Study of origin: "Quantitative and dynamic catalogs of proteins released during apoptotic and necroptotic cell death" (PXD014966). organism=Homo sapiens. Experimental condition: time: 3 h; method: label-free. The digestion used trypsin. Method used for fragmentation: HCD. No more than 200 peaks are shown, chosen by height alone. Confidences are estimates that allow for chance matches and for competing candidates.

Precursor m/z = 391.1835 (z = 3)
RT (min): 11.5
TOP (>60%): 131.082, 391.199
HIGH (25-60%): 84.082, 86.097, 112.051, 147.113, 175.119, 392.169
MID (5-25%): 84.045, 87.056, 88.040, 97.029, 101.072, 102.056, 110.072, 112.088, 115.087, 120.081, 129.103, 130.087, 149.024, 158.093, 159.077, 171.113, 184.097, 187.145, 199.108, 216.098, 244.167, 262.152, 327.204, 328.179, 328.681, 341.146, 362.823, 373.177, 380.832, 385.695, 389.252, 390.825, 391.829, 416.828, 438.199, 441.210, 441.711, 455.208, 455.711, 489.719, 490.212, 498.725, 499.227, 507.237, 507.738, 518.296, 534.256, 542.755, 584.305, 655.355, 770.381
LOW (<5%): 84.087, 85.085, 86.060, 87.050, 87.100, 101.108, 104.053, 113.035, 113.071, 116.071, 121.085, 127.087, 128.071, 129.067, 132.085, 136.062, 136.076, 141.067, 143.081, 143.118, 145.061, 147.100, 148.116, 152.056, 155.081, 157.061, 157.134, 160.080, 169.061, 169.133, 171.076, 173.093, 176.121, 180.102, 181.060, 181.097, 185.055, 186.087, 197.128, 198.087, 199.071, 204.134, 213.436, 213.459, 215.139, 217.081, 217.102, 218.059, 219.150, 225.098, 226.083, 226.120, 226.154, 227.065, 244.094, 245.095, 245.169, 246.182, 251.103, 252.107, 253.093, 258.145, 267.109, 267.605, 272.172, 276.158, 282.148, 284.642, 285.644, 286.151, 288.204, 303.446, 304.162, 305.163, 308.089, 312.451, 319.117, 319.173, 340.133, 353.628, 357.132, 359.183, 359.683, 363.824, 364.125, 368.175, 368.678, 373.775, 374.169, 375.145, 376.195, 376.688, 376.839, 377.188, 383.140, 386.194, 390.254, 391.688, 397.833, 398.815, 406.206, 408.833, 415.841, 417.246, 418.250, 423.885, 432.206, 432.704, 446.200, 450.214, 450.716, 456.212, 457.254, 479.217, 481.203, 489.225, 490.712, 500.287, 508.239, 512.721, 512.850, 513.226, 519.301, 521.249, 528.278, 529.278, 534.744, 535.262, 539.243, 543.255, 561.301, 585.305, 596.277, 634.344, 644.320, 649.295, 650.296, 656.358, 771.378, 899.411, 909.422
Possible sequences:
#1 SANEDHETIR	99%
Modifications: none | Chemical formula: C46H74N16O20 | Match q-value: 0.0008 | Organism: Homo sapiens | Observed mass: 1170.529 Da | Cleavage: one end was not made by the enzyme
What each peak is:
- 84.05: imm E-H2O
- 86.10: imm L/I
- 87.06: imm N
- 87.10: imm L/I isotope
- 88.04: imm D
- 102.06: imm E
- 110.07: imm H
- 112.09: imm R-NH3
- 131.08: a2
- 132.09: a2 isotope
- 141.07: b2-H2O
- 158.09: y1-NH3
- 159.08: b2
- 160.08: b2 isotope
- 175.12: y1
- 176.12: y1 isotope
- 288.20: y2
- 319.12: b6-NH3(2+)
- 319.17: y5-H2O(2+)
- 328.18: y5(2+)
- 328.68: y5(2+) isotope
- 376.69: y6-H2O(2+)
- 377.19: y6-H2O(2+) isotope
- 385.70: y6(2+)
- 386.19: y6(2+) isotope
- 389.25: y3
- 390.25: y3 isotope
- 441.21: y7-H2O(2+)
- 441.71: y7-H2O(2+) isotope
- 450.21: y7(2+)
- 450.72: y7(2+) isotope
- 490.21: b9-H2O(2+)
- 490.71: b9-H2O(2+) isotope
- 498.73: y8-NH3(2+)
- 499.23: y8-NH3(2+) isotope
- 500.29: y4-H2O
- 507.24: y8(2+)
- 507.74: y8(2+) isotope
- 508.24: y8(2+) 2nd isotope
- 518.30: y4
- 519.30: y4 isotope
- 542.76: y9(2+)
- 543.26: y9(2+) isotope
- 655.36: y5
- 656.36: y5 isotope
- 770.38: y6
- 771.38: y6 isotope